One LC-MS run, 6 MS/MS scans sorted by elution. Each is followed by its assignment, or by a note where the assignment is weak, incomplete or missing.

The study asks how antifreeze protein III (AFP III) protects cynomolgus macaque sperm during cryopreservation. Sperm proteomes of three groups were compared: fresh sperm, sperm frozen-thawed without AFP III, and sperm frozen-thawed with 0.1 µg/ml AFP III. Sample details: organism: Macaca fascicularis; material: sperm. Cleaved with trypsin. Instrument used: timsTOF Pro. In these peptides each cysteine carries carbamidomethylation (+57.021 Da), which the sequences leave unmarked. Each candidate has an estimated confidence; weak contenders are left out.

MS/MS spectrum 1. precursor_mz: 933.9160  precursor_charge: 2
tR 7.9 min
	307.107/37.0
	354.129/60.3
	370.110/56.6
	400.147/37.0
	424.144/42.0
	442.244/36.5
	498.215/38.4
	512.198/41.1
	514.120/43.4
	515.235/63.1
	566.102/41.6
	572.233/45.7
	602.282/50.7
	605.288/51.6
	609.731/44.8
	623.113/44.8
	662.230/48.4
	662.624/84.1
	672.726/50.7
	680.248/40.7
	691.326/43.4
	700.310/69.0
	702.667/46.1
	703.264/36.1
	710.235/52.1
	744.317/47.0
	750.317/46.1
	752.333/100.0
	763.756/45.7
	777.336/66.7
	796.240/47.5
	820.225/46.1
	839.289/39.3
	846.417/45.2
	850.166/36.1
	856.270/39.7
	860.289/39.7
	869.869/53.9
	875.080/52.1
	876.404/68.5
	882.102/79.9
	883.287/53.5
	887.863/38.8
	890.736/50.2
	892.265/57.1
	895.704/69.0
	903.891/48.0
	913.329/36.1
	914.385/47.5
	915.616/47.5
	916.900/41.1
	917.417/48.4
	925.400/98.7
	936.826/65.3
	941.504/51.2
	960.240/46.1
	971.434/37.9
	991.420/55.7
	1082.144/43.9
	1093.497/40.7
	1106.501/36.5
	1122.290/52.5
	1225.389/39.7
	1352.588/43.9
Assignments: 691.326 -> y_7 | 991.420 -> y_10 +ANN[+0.9840] | 1352.588 -> y_13 +FDV | 869.869 -> y_16^2 +QEE | 515.235 -> b_4 | 777.336 -> b_6 +FD | 876.404 -> b_7 +V | 498.215 -> b_4-NH3 | 925.400 -> p-NH3^2
Match: KQEEFDVANN[+0.9840]GSSQANK - 60%
Precursor neutral mass: 1865.817 Da

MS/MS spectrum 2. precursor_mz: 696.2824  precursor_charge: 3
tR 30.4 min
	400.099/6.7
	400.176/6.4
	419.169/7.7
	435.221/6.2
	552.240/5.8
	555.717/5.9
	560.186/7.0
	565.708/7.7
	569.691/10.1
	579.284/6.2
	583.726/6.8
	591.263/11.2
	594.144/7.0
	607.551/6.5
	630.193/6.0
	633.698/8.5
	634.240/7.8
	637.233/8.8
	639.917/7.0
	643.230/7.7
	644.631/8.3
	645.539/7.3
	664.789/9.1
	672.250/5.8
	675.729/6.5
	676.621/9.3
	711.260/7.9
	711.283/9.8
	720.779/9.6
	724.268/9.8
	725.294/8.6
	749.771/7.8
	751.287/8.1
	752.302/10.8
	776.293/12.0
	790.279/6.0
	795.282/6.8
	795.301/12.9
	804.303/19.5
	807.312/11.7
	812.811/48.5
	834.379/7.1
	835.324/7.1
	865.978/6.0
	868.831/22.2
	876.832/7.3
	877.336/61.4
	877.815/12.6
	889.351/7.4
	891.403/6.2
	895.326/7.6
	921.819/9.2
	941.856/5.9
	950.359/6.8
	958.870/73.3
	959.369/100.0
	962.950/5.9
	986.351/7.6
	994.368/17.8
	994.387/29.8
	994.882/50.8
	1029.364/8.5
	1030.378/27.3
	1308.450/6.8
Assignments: 591.263 -> y_4 | 751.287 -> y_5 +C | 1029.364 -> y_7 +DY | 583.726 -> y_8^2 +H | 812.811 -> y_12^2 | 877.336 -> y_13^2 +E | 958.870 -> y_14^2 +Y | 994.387 -> y_15^2 +A | 711.283 -> y_10-H2O^2 | 804.303 -> y_12-NH3^2 | 868.831 -> y_13-NH3^2 | 950.359 -> y_14-NH3^2 | 959.369 -> y_14^2 iso1 | 994.882 -> y_15^2 iso1
Match: VAYEGQSWHDYCFHCK - 90%
Calculated mass: 2085.8462 Da
Precursor mass error: -10.0 ppm
Precursor neutral mass: 2085.825 Da
Specificity: one end was not made by the enzyme
Residues the ladder does not order: G5-W8, D10-Y11, F13-K16

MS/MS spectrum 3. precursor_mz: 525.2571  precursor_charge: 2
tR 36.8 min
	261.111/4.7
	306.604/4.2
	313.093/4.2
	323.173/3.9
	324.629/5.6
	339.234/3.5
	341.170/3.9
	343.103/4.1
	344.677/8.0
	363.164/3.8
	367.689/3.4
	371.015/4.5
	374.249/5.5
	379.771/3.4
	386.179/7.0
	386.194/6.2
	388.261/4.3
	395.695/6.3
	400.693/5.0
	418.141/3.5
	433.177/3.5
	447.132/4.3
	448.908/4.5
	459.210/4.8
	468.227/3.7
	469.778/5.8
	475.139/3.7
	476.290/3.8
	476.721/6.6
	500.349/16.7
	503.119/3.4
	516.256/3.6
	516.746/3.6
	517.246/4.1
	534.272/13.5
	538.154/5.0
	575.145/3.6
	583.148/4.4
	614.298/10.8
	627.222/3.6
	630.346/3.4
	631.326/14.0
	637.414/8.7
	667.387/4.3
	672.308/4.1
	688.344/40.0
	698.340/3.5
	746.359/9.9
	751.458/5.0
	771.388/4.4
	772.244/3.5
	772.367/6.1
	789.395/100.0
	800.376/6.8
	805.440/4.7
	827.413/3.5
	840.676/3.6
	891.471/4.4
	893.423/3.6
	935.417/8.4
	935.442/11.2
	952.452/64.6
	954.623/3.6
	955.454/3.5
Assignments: 374.249 -> y_3 +KAR | 534.272 -> y_4 +C | 631.326 -> y_5 +P | 688.344 -> y_6 +G | 344.677 -> y_6^2 | 789.395 -> y_7 +T | 952.452 -> y_8 +Y | 517.246 -> y_4-NH3 | 614.298 -> y_5-NH3 | 771.388 -> y_7-H2O | 772.367 -> y_7-NH3 | 386.194 -> y_7-H2O^2 | 935.442 -> y_8-NH3 | 516.256 -> p-H2O^2 | 516.746 -> p-NH3^2 | 386.179 -> internal PCK
Match: PYTGPCKAR - 99%
Calculated mass: 1048.5124 Da
Precursor mass error: -12.1 ppm
Precursor neutral mass: 1048.500 Da
Specificity: one end was not made by the enzyme
Residues the ladder does not order: K7-R9

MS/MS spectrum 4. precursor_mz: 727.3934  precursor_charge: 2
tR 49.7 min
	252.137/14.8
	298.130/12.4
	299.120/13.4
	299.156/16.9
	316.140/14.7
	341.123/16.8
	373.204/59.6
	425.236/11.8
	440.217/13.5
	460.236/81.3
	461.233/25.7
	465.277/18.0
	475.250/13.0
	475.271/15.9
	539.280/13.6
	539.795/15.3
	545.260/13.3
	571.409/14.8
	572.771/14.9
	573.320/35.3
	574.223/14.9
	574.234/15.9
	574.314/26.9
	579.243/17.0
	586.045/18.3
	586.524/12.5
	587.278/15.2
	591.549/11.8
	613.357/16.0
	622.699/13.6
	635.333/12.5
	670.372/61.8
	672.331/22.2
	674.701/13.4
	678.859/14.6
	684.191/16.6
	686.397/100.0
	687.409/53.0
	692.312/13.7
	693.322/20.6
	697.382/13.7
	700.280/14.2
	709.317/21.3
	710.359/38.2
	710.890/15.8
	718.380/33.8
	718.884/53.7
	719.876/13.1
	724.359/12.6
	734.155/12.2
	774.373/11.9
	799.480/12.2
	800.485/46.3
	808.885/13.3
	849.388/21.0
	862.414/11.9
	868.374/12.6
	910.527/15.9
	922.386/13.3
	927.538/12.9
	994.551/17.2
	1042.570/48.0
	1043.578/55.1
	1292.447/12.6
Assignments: 373.204 -> y_3 +PEK | 460.236 -> y_4 +S | 573.320 -> y_5 +L | 686.397 -> y_6 +L | 799.480 -> y_7 +I | 927.538 -> y_8 +Q | 1042.570 -> y_9 +N[+0.9840] | 670.372 -> y_12^2 +PSI | 994.551 -> b_9 | 910.527 -> y_8-NH3 | 718.380 -> p-H2O^2 | 718.884 -> p-NH3^2 | 1043.578 -> y_9 iso1
Match: NPSIN[+0.9840]QILLSPEK - 98%
Calculated mass: 1452.7824 Da
Precursor mass error: -7.0 ppm
Precursor neutral mass: 1452.772 Da
Residues the ladder does not order: P2-I4, P11-K13

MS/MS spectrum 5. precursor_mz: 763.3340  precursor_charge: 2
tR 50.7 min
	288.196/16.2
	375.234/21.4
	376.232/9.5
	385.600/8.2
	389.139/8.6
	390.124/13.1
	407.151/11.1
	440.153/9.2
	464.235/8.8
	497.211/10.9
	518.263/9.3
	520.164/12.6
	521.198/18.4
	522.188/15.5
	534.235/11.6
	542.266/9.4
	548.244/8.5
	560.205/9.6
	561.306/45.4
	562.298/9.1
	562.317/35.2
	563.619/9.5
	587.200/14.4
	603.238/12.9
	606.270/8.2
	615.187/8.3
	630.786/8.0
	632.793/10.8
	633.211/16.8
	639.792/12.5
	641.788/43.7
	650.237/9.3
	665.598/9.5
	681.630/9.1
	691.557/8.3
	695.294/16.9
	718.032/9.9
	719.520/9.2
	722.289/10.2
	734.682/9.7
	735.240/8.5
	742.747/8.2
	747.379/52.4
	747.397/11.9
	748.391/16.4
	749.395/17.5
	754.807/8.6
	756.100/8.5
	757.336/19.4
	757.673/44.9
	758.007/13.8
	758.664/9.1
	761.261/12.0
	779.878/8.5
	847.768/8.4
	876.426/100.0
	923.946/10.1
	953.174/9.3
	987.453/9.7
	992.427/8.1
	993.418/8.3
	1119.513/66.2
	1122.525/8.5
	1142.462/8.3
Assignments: 288.196 -> y_2 +LR | 375.234 -> y_3 +S | 561.306 -> y_4 +W | 747.397 -> y_5 +W | 876.426 -> y_6 +E | 1119.513 -> y_8 +NQ[+0.9840] | 641.788 -> y_9^2 +Y | 407.151 -> b_3 +ENY | 521.198 -> b_4 +N | 650.237 -> b_5 +Q[+0.9840] | 987.453 -> y_7-H2O | 632.793 -> y_9-H2O^2 | 389.139 -> b_3-H2O | 390.124 -> b_3-NH3 | 633.211 -> b_5-NH3 | 761.261 -> b_6-H2O | 754.807 -> p-NH3^2
Match: ENYNQ[+0.9840]EWWSLR - 60%; ENYN[+0.9840]QEWWSLR - 40%
The peaks do not settle the modification site.
Precursor neutral mass: 1524.653 Da

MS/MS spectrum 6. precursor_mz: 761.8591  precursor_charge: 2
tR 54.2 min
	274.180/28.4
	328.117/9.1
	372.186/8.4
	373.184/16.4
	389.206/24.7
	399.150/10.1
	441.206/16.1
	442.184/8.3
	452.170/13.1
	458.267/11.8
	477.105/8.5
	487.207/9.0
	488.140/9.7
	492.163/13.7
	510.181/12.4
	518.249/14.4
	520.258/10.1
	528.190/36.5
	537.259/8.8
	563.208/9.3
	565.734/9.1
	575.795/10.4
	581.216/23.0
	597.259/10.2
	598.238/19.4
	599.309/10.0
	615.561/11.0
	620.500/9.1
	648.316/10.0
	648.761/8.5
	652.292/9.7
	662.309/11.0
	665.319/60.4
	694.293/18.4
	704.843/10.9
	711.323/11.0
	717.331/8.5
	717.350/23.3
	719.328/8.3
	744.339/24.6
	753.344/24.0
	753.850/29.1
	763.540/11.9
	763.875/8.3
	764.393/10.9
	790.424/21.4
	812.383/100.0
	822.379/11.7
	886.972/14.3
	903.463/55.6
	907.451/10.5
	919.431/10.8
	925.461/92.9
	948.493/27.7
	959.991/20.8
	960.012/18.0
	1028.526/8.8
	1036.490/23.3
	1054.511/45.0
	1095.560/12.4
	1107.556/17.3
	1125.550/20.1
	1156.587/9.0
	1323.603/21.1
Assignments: 274.180 -> y_2 +VR | 389.206 -> y_3 +D | 518.249 -> y_4 +E | 665.319 -> y_5 +F | 812.383 -> y_6 +F | 925.461 -> y_7 +L | 1054.511 -> y_8 +E | 1125.550 -> y_9 +A | 1323.603 -> y_11 +D[-18.0106]T | 662.309 -> y_11^2 | 598.238 -> b_6 | 711.323 -> b_7 +L | 372.186 -> y_3-NH3 | 907.451 -> y_7-H2O | 1036.490 -> y_8-H2O | 717.331 -> y_12-H2O^2 | 452.170 -> b_5-NH3 | 581.216 -> b_6-NH3 | 694.293 -> b_7-NH3 | 753.344 -> p-NH3^2 | 753.850 -> p-NH3^2 iso1
Match: AQD[-18.0106]TAELFFEDVR - 50%; AQDT[-18.0106]AELFFEDVR - 40%
The peaks do not settle the modification site.
Precursor neutral mass: 1521.704 Da